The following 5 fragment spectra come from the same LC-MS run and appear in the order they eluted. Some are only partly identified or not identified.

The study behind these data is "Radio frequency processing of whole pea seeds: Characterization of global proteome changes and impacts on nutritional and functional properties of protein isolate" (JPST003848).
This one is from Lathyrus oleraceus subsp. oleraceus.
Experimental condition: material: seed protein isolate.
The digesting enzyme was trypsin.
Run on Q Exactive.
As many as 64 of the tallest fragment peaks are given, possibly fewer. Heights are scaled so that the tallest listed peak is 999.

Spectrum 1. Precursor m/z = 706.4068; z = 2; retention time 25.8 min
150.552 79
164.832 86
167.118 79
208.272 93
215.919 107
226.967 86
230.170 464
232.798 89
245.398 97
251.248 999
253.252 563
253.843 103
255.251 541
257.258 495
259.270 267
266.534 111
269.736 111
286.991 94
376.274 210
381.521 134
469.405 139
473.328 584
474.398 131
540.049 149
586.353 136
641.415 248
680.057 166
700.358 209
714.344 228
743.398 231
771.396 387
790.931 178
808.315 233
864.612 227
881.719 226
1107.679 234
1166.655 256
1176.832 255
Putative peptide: [TMT6plex]-AGGGGGGGAPAPK[TMT6plex] [leaning, 80%]
Peak assignments: 376.27 y1+, 473.33 y2+, 641.42 y4+, 700.36 b8+, 771.40 b9+, 743.40 a9+, 230.17 tag ion

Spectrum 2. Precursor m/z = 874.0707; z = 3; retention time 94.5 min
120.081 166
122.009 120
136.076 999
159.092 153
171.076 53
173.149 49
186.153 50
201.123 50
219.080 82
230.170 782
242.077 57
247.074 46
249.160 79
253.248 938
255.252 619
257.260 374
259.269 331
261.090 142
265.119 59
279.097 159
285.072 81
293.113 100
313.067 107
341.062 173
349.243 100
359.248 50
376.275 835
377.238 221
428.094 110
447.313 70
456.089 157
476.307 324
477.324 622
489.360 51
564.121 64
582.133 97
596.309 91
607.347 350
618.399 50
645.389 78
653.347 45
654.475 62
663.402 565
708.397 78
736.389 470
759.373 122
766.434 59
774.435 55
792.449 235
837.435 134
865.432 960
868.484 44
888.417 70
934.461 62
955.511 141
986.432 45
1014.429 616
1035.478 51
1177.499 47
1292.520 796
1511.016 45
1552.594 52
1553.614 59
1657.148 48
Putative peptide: [+229.1629]-FVMEEC[+45.9877]YDMELYEWTK[+229.1629] [fairly confident, 90%]
Peak assignments: 376.28 y1+, 477.32 y2+, 663.40 y3+, 792.45 y4+, 955.51 y5+, 377.24 b1+, 476.31 b2+, 607.35 b3+, 736.39 b4+, 865.43 b5+, 1014.43 b6+, 1177.50 b7+, 1292.52 b8+, 1552.59 b10+, 359.25 y1-NH3+, 645.39 y3-H2O+, 774.44 y4-H2O+, 349.24 a1+, 708.40 a4+, 837.44 a5+, 986.43 a6+, 219.08 int(DM-CO), 247.07 int(DM), 261.09 int(ME), 265.12 int(YE-CO), 279.10 int(YD), 285.07 int(C[+45.9877]Y-CO), 293.11 int(YE), 313.07 int(C[+45.9877]Y), 428.09 int(C[+45.9877]YD), 120.08 Imm-F, 136.08 Imm-Y, 159.09 Imm-W, 230.17 tag ion

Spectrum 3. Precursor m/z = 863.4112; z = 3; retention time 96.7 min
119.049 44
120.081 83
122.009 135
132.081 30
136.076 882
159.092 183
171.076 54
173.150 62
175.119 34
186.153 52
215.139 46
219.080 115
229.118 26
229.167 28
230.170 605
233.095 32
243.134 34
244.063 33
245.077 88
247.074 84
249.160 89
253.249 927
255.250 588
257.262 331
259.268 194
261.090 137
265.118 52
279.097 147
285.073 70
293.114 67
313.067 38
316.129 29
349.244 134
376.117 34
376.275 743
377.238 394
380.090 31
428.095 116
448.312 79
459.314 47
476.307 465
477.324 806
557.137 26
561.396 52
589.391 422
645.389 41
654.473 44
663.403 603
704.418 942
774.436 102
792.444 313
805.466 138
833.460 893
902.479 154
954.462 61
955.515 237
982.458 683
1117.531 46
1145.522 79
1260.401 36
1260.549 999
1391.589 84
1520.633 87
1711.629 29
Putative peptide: [+229.1629]-FVIDEC[+45.9877]YDMELYEWTK[+229.1629] [fairly confident, 90%]
Peak assignments: 376.28 y1+, 477.32 y2+, 663.40 y3+, 792.44 y4+, 955.52 y5+, 377.24 b1+, 476.31 b2+, 589.39 b3+, 704.42 b4+, 833.46 b5+, 982.46 b6+, 1145.52 b7+, 1260.55 b8+, 1391.59 b9+, 1520.63 b10+, 459.31 y2-H2O+, 645.39 y3-H2O+, 774.44 y4-H2O+, 349.24 a1+, 448.31 a2+, 561.40 a3+, 805.47 a5+, 954.46 a6+, 1117.53 a7+, 215.14 int(EL-CO), 219.08 int(DM-CO), 229.12 int(ID), 233.10 int(ME-CO), 243.13 int(EL), 245.08 int(DE), 247.07 int(DM), 261.09 int(ME), 265.12 int(YE-CO), 279.10 int(YD), 285.07 int(C[+45.9877]Y-CO), 293.11 int(YE), 313.07 int(C[+45.9877]Y), 316.13 int(EW), 376.12 int(DME), 428.10 int(C[+45.9877]YD), 557.14 int(DEC[+45.9877]Y), 120.08 Imm-F, 136.08 Imm-Y, 159.09 Imm-W, 230.17 tag ion

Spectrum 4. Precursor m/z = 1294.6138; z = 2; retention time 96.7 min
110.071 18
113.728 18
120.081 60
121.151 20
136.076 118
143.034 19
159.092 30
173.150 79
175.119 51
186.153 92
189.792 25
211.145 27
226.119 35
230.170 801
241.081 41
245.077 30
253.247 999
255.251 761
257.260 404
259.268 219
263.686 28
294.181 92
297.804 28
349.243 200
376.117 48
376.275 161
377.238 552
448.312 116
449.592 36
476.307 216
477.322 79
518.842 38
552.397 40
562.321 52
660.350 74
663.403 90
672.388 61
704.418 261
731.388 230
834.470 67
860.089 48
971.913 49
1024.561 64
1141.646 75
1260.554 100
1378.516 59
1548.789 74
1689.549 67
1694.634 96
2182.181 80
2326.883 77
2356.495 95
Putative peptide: [+229.1629]-FVIDEC[+45.9877]YDMELYEWTK[+229.1629] [fairly confident, 90%]
Peak assignments: 376.28 y1+, 477.32 y2+, 663.40 y3+, 377.24 b1+, 476.31 b2+, 704.42 b4+, 1260.55 b8+, 349.24 a1+, 448.31 a2+, 376.12 int(DME), 120.08 Imm-F, 136.08 Imm-Y, 159.09 Imm-W, 230.17 tag ion

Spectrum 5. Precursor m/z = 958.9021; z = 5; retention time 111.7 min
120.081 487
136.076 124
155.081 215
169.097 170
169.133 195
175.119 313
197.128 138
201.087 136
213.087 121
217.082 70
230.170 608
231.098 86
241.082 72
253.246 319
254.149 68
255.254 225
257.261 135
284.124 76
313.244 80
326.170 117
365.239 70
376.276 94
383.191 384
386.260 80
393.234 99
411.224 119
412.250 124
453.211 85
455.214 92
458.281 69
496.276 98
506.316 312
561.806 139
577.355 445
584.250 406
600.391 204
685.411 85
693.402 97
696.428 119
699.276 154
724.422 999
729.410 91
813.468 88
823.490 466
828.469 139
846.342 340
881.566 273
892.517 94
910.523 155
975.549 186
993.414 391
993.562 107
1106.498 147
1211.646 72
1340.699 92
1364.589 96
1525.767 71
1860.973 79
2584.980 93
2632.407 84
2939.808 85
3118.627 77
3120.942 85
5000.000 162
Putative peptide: [TMT6plex]-YIAFVSTEAETDQPAIELK[TMT6plex]PGIDLLGPVEEIFFDMYDR [fairly confident, 90%]
Theoretical neutral mass: 4789.4494 Da | Matched intensity: 75% | Cleavages seen: 16 of 37 | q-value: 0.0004
Peak assignments: 175.12 y1+, 453.21 y3+, 584.25 y4+, 699.28 y5+, 846.34 y6+, 993.41 y7+, 1106.50 y8+, 1364.59 y10+, 393.23 b1+, 506.32 b2+, 577.36 b3+, 724.42 b4+, 823.49 b5+, 910.52 b6+, 1211.65 b9+, 1340.70 b10+, 892.52 b6-H2O+, 993.56 b7-H2O+, 365.24 a1+, 696.43 a4+, 155.08 int(PG), 169.10 int(PA), 169.13 int(PV-CO), 197.13 int(PV), 201.09 int(EA), 213.09 int(TE-H2O), 217.08 int(TD), 231.10 int(TE), 254.15 int(GPV), 326.17 int(PVE), 383.19 int(PGID), 411.22 int(PAIE), 455.21 int(PVEE), 496.28 int(PGIDL), 600.39 int(ELK[TMT6plex]), 881.57 int(PAIELK[TMT6plex]), 120.08 Imm-F, 136.08 Imm-Y, 230.17 tag ion